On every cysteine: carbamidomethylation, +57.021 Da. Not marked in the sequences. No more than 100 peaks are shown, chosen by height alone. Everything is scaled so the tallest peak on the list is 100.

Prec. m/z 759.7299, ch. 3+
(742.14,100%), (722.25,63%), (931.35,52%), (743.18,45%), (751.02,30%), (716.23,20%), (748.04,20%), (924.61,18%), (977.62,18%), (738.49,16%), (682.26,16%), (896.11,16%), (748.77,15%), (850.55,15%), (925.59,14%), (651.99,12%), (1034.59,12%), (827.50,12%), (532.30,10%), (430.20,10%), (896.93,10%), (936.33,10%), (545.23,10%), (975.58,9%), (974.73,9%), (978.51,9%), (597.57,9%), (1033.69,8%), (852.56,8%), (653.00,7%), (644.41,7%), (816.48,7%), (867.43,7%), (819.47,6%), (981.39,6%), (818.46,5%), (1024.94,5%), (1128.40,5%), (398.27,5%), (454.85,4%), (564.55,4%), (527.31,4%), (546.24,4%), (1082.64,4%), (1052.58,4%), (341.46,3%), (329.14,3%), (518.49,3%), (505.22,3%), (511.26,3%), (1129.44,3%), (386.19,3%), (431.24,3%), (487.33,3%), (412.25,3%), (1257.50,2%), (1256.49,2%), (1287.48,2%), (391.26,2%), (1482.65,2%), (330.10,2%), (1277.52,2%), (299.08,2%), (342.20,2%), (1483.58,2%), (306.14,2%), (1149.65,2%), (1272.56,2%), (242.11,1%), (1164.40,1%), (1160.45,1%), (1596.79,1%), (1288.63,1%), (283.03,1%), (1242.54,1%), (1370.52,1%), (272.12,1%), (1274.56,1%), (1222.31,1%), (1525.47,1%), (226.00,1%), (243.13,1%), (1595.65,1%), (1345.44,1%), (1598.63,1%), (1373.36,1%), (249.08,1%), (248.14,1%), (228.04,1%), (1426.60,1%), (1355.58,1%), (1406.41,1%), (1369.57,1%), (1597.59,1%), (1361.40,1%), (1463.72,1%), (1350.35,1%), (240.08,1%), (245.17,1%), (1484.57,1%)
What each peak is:
| m/z | ion |
|---|---|
| 742.14 | b13^2+ |
| 722.25 | y19^3+ |
| 716.23 | y19-H2O^3+ |
| 924.61 | b16^2+ |
| 977.62 | y17^2+ |
| 682.26 | y6 |
| 896.11 | y16^2+ |
| 651.99 | y17^3+ |
| 827.50 | y15^2+ |
| 430.20 | y4 |
| 545.23 | y5 |
| 974.73 | b17^2+ |
| 597.57 | y16^3+ |
| 981.39 | y9 |
| 818.46 | y15-H2O^2+ |
| 1024.94 | y18-H2O^2+ |
| 1128.40 | y10 |
| 398.27 | y7^2+ |
| 527.31 | y5-H2O |
| 546.24 | y5 isotope |
| 1082.64 | y19^2+ |
| 329.14 | y3 |
| 511.26 | b9^2+ |
| 1129.44 | y10 isotope |
| 431.24 | y4 isotope |
| 487.33 | b4 |
| 412.25 | y4-H2O |
| 1256.49 | y11 |
| 1482.65 | b13 |
| 1483.58 | b13 isotope |
Interpretation: IPIYHQVAVQFADLHDTPGR
Chance of being right: 99%
Modifications: none | Precursor error: -1.0 ppm | Share of listed intensity explained: 49% | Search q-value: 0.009 | Protein match: Acetyl-CoA carboxylase 1 (ACACA, Q13085) | Location: 2176-2195 | Measured neutral mass: 2276.168 Da

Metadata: The material is from Homo sapiens. Recorded for this sample: strain: 293T; material: cell lysate; extract: streptavidin affinity purification. The protein sample was treated with trypsin for digestion. Measurements were performed with LTQ Orbitrap Velos as the instrument. The fragment scans are low resolution (about ±0.5 m/z).